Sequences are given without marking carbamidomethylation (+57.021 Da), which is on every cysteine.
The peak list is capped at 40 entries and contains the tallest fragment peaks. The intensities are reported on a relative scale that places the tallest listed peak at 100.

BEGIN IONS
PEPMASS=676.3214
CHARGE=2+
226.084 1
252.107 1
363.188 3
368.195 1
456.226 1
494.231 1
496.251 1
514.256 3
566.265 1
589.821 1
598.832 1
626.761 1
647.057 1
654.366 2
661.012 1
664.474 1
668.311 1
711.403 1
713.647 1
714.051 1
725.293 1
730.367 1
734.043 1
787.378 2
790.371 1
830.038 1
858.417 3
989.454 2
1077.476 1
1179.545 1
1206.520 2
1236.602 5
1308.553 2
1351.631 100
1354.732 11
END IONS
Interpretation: DRIELCAMSEK 0.90
Elemental formula: C54H94N16O20S2
Calculated mass: 1350.6272 Da
Precursor mass error: +0.8 ppm
Matched intensity: 76%
Cleavages seen: 6 of 10
From protein: SWI/SNF-related matrix-associated actin-dependent regulator of chromatin subfamily A containing DEAD/H box 1 (Smarcad1, Q04692)
Protein positions: 731-741
What each peak is:
- precursor, 1351.63
- y10, 1236.60
- y3, 363.19
- b7, 858.42
- b4, 514.26
- b8, 989.45
- b6, 787.38
- y6, 725.29
- b3-NH3, 368.20
- y4, 494.23
- b4-H2O, 496.25

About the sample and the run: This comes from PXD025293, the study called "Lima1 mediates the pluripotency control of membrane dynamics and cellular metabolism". Material from Mus musculus was analysed. Experimental condition: treatment: proximity-dependent biotinylation of Lima1 interactors; extract: anti-biotin antibody enrichment of biotinylated peptides. Enzyme used for proteolysis: trypsin. Mass spectrometer: timsTOF Pro. Charge deconvolution was applied to those fragments whose charge was readable.